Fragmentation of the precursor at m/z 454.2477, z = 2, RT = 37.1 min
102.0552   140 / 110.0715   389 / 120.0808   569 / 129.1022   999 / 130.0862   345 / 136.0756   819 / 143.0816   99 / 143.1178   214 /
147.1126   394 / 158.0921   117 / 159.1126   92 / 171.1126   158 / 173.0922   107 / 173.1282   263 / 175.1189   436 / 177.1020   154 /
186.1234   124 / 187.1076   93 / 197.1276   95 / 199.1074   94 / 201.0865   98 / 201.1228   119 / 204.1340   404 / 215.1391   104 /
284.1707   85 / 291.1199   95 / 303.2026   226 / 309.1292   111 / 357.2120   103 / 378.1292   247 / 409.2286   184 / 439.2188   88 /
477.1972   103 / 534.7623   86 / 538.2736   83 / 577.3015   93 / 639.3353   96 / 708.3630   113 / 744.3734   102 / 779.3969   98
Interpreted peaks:
147.1126 → y_1
204.1340 → y_2
303.2026 → y_3
779.3969 → y_7
129.1022 → y_1-H2O
130.0862 → y_1-NH3
186.1234 → y_2-H2O
187.1076 → y_2-NH3
378.1292 → internal DDF
477.1972 → internal DDFV
120.0808 → F immonium
Plausible peptides:
1. KDDFVVGK | 0.99
Modifications: none
Chemical formula: C41H66N10O13
Calculated mass: 906.4811 Da
Error: -0.3 ppm
Bonds covered: 4 of 7
Neutral mass: 906.481 Da
Order not fixed by the main ion series: D2-V5

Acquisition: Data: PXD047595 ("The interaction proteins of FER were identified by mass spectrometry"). The material is from Arabidopsis thaliana. Bead-bound IP proteins denatured in GdmCl, filter-aided (10 kDa) trypsin digestion, C18 StageTip desalting; nano-LC C18 90 min gradient on Q Exactive Plus, top-20 DDA HCD. Recorded for this sample: genotype: FER-GFP transgenic; treatment: FER-GFP pull-down. The peptides result from digestion with trypsin. The mass spectrometer used was Q Exactive Plus, with HCD as the fragmentation method.